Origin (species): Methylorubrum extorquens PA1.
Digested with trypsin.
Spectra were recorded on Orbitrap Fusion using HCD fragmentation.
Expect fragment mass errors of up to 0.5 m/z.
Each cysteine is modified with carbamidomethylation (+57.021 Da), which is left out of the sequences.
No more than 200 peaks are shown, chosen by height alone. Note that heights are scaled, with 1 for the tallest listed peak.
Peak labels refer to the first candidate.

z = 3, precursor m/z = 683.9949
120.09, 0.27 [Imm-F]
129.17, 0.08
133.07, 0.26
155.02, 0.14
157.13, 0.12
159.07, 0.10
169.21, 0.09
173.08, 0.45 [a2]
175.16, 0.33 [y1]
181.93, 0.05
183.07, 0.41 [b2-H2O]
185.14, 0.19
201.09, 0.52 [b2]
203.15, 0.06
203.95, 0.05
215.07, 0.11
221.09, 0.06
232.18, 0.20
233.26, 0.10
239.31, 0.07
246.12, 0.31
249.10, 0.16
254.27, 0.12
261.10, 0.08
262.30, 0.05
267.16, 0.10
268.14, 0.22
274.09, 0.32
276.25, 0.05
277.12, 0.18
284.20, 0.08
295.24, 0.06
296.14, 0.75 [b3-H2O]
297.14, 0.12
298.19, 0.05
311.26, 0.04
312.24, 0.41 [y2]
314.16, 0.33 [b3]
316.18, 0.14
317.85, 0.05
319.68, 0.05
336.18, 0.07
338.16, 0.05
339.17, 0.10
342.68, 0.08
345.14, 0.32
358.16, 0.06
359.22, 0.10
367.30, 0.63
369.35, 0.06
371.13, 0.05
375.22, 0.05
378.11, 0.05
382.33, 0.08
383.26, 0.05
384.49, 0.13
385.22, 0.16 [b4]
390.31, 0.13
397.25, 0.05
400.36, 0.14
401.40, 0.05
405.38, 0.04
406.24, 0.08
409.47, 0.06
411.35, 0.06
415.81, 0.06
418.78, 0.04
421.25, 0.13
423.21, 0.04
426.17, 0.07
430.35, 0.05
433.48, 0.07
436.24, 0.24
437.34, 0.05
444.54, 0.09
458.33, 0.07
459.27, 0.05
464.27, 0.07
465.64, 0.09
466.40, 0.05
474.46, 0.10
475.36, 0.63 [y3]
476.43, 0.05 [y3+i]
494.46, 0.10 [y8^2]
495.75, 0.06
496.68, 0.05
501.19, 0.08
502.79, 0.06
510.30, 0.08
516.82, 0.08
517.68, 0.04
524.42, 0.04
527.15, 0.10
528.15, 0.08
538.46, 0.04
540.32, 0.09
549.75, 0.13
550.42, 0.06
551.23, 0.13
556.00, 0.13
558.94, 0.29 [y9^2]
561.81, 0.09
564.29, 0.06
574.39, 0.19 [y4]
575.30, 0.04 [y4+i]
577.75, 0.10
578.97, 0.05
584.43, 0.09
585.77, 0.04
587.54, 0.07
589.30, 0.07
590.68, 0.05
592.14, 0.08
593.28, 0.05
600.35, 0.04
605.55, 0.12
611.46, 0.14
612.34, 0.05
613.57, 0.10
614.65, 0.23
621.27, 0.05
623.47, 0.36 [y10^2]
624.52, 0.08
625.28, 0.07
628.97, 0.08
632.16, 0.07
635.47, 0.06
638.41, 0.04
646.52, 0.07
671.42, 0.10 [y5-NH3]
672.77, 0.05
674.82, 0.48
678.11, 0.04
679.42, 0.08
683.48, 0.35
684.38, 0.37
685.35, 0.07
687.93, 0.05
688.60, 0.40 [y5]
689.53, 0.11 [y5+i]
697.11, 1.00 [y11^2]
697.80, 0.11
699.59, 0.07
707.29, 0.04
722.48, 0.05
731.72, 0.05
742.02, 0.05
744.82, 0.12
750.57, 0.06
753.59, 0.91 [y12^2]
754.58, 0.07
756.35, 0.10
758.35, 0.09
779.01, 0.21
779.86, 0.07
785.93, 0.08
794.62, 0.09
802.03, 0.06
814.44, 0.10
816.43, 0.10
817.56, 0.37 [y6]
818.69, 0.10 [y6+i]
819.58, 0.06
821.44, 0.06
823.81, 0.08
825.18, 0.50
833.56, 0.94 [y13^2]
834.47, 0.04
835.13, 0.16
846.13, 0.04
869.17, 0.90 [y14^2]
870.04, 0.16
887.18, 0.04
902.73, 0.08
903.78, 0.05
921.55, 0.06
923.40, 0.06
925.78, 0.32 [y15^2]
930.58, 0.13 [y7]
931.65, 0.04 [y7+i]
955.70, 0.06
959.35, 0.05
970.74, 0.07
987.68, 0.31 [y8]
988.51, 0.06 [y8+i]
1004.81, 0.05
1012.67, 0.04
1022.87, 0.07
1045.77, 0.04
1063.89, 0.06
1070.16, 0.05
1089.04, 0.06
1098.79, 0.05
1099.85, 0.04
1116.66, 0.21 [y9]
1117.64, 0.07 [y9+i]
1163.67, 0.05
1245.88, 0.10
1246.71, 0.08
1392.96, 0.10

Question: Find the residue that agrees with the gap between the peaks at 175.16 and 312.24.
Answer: The spacing of 137.08 matches histidine (H), whose residue mass is 137.06.

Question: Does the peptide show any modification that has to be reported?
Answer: None to report.

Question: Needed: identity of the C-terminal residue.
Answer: Arginine (R).

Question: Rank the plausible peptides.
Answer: EALACLFEEGLENVYHR [very high, 99%]

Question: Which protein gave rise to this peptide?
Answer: Serine--glyoxylate aminotransferase (KEC54_10185, A0AAX3WMZ9), residues 265 to 281 (shared; other genes: 1).

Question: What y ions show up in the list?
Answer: y1, y2, y3, y4, y5, y6, y7, y8, y9, y10, y11, y12, y13, y14 and y15.

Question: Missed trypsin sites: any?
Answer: It has none.